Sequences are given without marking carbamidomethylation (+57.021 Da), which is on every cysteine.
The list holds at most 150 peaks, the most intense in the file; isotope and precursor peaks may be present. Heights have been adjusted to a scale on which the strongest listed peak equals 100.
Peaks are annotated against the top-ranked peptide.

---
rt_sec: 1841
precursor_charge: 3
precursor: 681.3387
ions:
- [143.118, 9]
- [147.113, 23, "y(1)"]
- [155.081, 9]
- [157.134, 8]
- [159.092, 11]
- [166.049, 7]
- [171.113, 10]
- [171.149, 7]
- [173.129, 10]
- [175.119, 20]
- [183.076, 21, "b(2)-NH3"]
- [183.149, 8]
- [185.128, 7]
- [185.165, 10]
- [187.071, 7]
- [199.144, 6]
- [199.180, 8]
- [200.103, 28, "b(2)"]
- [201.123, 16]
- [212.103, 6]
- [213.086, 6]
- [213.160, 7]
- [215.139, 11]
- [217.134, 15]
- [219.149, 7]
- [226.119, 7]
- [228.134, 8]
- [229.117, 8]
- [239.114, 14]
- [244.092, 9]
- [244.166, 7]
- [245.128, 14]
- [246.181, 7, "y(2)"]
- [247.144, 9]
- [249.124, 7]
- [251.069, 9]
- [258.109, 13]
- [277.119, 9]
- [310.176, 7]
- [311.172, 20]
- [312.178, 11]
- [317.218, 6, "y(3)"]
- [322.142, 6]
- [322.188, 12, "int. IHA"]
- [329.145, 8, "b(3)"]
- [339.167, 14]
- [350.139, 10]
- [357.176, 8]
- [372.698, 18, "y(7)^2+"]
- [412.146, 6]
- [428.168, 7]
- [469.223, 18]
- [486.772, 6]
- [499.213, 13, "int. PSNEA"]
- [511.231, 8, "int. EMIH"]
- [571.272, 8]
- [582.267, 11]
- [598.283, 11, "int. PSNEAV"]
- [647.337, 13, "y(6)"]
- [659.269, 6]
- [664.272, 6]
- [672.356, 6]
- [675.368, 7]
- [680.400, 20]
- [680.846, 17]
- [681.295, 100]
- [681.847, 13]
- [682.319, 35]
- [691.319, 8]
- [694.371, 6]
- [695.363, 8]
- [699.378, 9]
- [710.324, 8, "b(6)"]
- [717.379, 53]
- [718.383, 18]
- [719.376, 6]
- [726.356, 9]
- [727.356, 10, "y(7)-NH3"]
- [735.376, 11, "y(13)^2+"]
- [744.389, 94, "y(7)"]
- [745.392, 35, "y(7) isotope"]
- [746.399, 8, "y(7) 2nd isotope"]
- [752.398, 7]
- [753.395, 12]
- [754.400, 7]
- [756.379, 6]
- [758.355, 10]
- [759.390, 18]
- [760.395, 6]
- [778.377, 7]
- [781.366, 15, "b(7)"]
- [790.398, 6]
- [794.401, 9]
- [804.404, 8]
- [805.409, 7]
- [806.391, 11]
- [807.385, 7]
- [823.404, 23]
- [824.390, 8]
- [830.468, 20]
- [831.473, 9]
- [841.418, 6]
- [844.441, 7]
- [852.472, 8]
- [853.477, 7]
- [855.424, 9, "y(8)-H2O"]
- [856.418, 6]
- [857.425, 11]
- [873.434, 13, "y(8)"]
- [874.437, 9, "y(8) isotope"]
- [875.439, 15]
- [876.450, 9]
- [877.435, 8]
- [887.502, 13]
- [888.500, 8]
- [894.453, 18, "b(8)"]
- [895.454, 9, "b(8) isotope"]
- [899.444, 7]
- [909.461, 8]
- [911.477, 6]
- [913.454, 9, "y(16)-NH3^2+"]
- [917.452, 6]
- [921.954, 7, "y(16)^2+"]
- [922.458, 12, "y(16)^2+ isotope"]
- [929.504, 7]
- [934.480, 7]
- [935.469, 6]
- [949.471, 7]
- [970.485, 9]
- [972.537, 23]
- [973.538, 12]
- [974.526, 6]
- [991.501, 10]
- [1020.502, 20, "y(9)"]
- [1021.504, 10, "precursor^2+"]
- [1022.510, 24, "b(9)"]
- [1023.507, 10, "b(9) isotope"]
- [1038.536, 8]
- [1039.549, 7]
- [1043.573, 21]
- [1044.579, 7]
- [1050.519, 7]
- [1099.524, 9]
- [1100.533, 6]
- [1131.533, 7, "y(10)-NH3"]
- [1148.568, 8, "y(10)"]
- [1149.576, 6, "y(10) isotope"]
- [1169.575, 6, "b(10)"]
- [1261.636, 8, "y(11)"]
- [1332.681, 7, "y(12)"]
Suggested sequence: AQEMIHALQFEPSNEAVK
Match confidence: secure
Mods: none
Elemental formula: C89H140N24O29S
Calculated monoisotopic mass: 2040.9939 Da
Precursor neutral mass: 2040.994 Da
Residues the ladder does not order: A1-Q2, M4-I5, S13-E15

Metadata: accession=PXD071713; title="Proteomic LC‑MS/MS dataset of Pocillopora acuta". Sample species: Pocillopora acuta. Experimental condition: material: whole larvae (pool of 10); time: stage 4 settler. The digesting enzyme was trypsin. Which instrument and fragmentation? Q Exactive HF and HCD.